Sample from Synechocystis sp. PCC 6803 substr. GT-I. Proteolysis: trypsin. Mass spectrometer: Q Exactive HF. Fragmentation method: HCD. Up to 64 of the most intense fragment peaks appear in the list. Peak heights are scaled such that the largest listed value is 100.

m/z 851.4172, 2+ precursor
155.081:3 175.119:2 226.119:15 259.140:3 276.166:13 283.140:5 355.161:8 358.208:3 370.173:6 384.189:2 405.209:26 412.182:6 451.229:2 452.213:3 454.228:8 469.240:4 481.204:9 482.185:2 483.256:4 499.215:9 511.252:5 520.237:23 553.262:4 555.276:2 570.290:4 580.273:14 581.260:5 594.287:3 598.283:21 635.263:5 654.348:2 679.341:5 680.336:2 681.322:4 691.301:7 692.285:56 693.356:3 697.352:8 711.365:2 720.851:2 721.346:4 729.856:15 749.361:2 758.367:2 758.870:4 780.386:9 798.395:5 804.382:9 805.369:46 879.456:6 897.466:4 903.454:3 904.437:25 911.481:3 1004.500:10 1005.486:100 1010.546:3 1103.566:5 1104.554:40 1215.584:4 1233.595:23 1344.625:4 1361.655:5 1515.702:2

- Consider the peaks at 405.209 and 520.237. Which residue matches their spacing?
  The gap equals 115.028 and corresponds to asparagine (N) with deamidation, which has a residue mass of 115.027.

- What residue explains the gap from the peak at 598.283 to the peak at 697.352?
  For a gap of 99.069, the match is valine (V), with residue mass 99.068.

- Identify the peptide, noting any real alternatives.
  VSGPQEVTVIGDN[Deamidated]ETR (firm, 99%)

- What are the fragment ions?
  int GP 155.081
y1+ 175.119
b3-H2O+ 226.119
y2-NH3+ 259.140
y2+ 276.166
int GPQ 283.140
int PQE 355.161
int SGPQ 370.173
y3+ 405.209
int GPQE 412.182
b5-H2O+ 451.229
b5-NH3+ 452.213
int PQEV 454.228
b5+ 469.240
y4+ 520.237
int PQEVT 555.276
a6+ 570.290
b6-H2O+ 580.273
b6-NH3+ 581.260
b6+ 598.283
y5+ 635.263
int PQEVTV 654.348
b7-H2O+ 679.341
y6+ 692.285
b7+ 697.352
y13-H2O++ 720.851
y13-NH3++ 721.346
y13++ 729.856
y14-H2O++ 749.361
y14++ 758.367
b8-H2O+ 780.386
b8+ 798.395
y7+ 805.369
b9-H2O+ 879.456
b9+ 897.466
y8+ 904.437
y9+ 1005.486
b10+ 1010.546
y10+ 1104.554
y11-H2O+ 1215.584
y11+ 1233.595
y12-NH3+ 1344.625
y12+ 1361.655

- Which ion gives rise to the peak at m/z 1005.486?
  For m/z 1005.486, the assignment is y9+: the last 9 residues (TVIGDNETR), charge 1+.

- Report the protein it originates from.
  Dihydrolipoyl dehydrogenase (lpdA, P72740), residues 121 to 136.

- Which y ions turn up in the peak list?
  y1, y2, y3, y4, y5, y6, y7, y8, y9, y10, y11, y12, y13 and y14.